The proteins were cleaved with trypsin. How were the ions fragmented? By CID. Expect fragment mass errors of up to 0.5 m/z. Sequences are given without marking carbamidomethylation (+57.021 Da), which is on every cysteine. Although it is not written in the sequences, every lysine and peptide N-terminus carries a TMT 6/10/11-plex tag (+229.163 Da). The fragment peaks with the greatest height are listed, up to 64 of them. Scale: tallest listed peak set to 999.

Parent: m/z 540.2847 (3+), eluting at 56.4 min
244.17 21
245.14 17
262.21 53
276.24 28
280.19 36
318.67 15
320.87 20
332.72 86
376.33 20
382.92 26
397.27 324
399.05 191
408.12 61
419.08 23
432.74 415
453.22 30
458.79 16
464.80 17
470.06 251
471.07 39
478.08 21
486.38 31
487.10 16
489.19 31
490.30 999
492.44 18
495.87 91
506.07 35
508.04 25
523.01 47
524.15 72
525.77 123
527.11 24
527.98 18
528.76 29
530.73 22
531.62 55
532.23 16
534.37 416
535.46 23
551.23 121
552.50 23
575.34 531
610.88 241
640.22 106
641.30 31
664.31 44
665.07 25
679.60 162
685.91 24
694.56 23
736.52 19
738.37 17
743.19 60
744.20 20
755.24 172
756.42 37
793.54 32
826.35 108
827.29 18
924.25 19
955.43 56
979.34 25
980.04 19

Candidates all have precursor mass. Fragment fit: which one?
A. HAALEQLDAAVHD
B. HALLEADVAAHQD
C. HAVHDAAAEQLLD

HALLEADVAAHQD, labeled B. Matches (b and y ions) = 2 for A, 23 for B and 1 for C.

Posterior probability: 0.99
Matched peaks: 399.05 (y3) | 470.06 (y4) | 640.22 (y6) | 755.24 (y7) | 826.35 (y8) | 955.43 (y9) | 478.08 (y9²⁺) | 551.23 (b3) | 276.24 (b3²⁺) | 664.31 (b4) | 332.72 (b4²⁺) | 793.54 (b5) | 397.27 (b5²⁺) | 432.74 (b6²⁺) | 490.30 (b7²⁺) | 575.34 (b9²⁺) | 610.88 (b10²⁺) | 679.60 (b11²⁺) | 495.87 (b12³⁺) | 524.15 (y5-NH3) | 525.77 (y10-H2O²⁺) | 534.37 (prec-H2O³⁺) | 471.07 (y4 M+1) | 641.30 (y6 M+1) | 756.42 (y7 M+1) | 827.29 (y8 M+1)